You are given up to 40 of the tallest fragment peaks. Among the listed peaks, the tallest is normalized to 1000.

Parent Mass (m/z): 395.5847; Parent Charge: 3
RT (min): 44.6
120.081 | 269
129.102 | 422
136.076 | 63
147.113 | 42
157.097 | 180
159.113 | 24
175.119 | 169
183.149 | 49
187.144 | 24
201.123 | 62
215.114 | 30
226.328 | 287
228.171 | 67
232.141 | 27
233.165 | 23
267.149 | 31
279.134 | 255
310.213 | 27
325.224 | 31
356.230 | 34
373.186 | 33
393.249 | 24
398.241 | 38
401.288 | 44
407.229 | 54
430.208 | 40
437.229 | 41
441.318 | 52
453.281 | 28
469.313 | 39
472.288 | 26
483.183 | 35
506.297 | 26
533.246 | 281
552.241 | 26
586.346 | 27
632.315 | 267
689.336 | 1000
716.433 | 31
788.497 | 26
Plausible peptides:
- VKQLPLVKPY (90%)
Molecular formula: C58H97N13O13
Theoretical neutral mass: 1183.7329 Da
Mass error: -0.5 ppm
Bond coverage: 6 of 9
From protein: Clathrin heavy chain 1 (Cltc, P11442)
Position in protein: 1442-1451
Protein's organism: Rattus norvegicus
Peptide ends: one end was not made by the enzyme
Order not shown by the fragments: V1-K2, P5-L6, P9-Y10
Identified fragments:
y(2)	279.134
y(3)	407.229
y(4)	506.297
y(6)	716.433
b(2)	228.171
b(3)	356.230
b(4)	469.313
a(4)	441.318
immonium Y	136.076

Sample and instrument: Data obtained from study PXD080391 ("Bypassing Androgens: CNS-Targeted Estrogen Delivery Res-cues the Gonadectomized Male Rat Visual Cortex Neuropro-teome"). Sample: Rattus norvegicus. Conditions of this sample: strain: Brown Norway; material: visual cortex. Cleaved with trypsin. Tandem mass spectra were obtained on Orbitrap Exploris 480.